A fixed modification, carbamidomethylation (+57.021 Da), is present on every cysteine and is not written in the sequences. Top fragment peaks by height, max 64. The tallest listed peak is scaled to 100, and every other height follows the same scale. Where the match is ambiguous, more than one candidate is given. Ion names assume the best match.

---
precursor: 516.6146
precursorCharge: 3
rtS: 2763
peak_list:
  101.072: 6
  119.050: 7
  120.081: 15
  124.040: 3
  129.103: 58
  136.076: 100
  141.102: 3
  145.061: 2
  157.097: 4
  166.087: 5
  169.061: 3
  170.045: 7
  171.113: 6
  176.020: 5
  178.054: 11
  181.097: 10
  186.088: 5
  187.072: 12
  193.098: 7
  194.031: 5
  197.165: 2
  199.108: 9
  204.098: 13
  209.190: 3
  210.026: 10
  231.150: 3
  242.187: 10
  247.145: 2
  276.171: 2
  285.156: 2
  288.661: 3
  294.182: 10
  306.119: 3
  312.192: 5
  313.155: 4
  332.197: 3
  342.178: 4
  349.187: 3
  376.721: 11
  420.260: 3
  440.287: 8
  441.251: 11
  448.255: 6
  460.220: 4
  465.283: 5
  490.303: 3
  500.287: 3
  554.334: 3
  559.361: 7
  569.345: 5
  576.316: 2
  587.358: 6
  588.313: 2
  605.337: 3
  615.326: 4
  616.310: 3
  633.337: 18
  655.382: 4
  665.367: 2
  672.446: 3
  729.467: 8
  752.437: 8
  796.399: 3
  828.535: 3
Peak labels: 166.087: y1, 313.155: y2, 441.251: y3, 554.334: y4, 655.382: y5, 752.437: y6, 376.721: y6^2, 349.187: b3, 448.255: b4, 576.316: b5, 288.661: b5^2, 633.337: b6, 796.399: b7, 615.326: b6-18, 616.310: b6-17, 420.260: a4, 605.337: a6, 129.103: GV-28 internal, 157.097: GV internal, 171.113: PT-28 internal, 181.097: PT-18 internal, 186.088: QG internal, 199.108: PT internal, 242.187: IK internal, 276.171: KF internal, 285.156: GVQ internal, 294.182: PTI-18 internal, 312.192: PTI internal, 342.178: GVQG internal, 440.287: PTIK internal, 490.303: TIKF internal, 587.358: PTIKF internal, 101.072: immonium Q, 120.081: immonium F, 136.076: immonium Y
Possible peptides:
1. KYGVQGYPTIKFF (99%)
Calculated mass: 1546.8184 Da
Precursor mass error: +2.3 ppm
Backbone bonds with an ion: 10 of 12
Neutral mass: 1546.822 Da
Looks chimeric with: KVAFLLGVNA/2 at m/z 516.32, with 204.098: y2, 559.361: b5, 672.446: b6, 729.467: b7, 828.535: b8

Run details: The sample was prepared from Macrostomum lignano. Experimental condition: strain: DV1; material: tail tissue; extract: deglycosylated. Cleaved with Lys-N. The measurements used Q Exactive as the mass spectrometer and HCD for fragmentation.